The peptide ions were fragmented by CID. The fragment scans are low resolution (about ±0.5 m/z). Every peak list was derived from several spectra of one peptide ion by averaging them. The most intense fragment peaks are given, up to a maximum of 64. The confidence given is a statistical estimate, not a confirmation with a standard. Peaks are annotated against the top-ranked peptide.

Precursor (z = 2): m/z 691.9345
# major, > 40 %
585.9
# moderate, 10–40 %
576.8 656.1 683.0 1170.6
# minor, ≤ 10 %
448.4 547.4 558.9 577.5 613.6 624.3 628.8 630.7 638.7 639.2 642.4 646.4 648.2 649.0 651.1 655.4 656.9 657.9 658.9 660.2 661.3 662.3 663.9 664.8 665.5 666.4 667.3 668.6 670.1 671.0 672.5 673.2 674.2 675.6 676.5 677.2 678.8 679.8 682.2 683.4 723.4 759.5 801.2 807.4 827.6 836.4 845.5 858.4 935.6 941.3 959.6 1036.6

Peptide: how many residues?
13 amino acid residues.

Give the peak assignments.
448.4 = y4 | 576.8 = y11-18^2 | 585.9 = y11^2 | 624.3 = b6 | 660.2 = y6 | 661.3 = y6 iso1 | 683.0 = precursor-18^2 | 759.5 = y7 | 935.6 = b9 | 1170.6 = y11

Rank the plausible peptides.
LVPNTVVLVTTVK
How sure: near certain, 99%